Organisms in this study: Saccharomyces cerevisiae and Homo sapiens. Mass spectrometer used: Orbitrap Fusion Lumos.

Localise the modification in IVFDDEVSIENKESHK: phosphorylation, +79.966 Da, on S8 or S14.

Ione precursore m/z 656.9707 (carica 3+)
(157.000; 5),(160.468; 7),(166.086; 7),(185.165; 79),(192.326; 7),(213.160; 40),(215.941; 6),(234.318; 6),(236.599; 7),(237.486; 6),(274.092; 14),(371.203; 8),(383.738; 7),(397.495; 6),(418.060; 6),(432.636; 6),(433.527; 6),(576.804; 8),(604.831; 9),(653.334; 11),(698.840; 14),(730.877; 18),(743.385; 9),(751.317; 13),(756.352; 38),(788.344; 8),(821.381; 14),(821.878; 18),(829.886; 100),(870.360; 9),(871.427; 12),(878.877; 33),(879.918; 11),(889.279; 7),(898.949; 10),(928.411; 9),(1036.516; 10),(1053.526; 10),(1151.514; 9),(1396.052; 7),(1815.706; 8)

The site is S8: IVFDDEVS(+79.97)IENKESHK. The ions y3+ at 371.203 and y7+ at 871.427 fit S8 and not S14.

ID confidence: firm
Assignments:
829.886: y14-H3PO4++
185.165: a2+
213.160: b2+
756.352: y13-H3PO4++
878.877: y14++
698.840: y12-H3PO4++
871.427: y7+
1053.526: y9-H3PO4+
928.411: y15++
870.360: y14-NH3++
1151.514: y9+
576.804: y10-H3PO4++
371.203: y3+